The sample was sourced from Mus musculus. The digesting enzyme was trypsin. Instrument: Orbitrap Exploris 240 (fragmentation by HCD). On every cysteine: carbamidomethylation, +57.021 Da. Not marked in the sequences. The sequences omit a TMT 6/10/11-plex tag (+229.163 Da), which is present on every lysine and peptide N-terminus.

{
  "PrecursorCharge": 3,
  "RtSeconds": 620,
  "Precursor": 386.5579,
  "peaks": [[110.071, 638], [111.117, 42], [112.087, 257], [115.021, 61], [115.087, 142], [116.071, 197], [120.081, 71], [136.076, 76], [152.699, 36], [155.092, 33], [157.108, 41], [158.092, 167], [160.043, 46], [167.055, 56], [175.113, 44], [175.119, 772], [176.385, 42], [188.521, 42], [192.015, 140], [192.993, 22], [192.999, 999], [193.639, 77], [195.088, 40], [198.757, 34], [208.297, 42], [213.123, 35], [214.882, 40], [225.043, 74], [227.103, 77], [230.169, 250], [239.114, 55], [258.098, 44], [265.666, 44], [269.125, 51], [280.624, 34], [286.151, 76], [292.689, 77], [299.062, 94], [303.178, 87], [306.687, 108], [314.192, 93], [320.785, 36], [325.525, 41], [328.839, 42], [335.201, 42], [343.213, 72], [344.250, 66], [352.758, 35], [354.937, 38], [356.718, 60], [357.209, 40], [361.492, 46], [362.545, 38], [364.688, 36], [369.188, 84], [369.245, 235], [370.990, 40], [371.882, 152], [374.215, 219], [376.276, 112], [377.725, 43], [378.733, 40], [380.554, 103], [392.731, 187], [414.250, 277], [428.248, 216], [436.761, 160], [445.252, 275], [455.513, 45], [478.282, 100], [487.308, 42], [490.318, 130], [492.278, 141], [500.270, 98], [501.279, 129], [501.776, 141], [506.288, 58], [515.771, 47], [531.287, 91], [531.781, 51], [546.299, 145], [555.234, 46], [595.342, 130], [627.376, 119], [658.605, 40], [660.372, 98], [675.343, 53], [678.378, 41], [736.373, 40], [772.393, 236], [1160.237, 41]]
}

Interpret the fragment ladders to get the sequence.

Precursor neutral mass is 1156.652 Da (m/z 386.5579, charge state 3+).

In the y series, reading runs from the C-terminus and begins at water plus a proton (19.018):
y1 175.119: +156.101 = R
y2 303.178: +128.059 = Q
y3 374.215: +71.037 = A
y4 445.252: +71.037 = A
y5 546.299: +101.047 = T
y6 675.343: +129.044 = E
y7 772.393: +97.050 = P
Last y ion to whole peptide (MH+): 385.27 = R with the terminal +229.16

The match is RPETAAQR (calculated mass 1156.652 Da).

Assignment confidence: confident
Explained peaks:
imm R-17: 112.087
y1-18: 157.108
y1-17: 158.092
y1: 175.119
b1^2: 193.639
tag ion: 230.169
y2-17: 286.151
y2: 303.178
b3^2: 306.687
b4^2: 357.209
y3: 374.215
parent-18^3: 380.554
b5^2: 392.731
b6^2: 428.248
y4: 445.252
b7^2: 492.278
y5: 546.299
b3-17: 595.342
y6: 675.343
y7: 772.393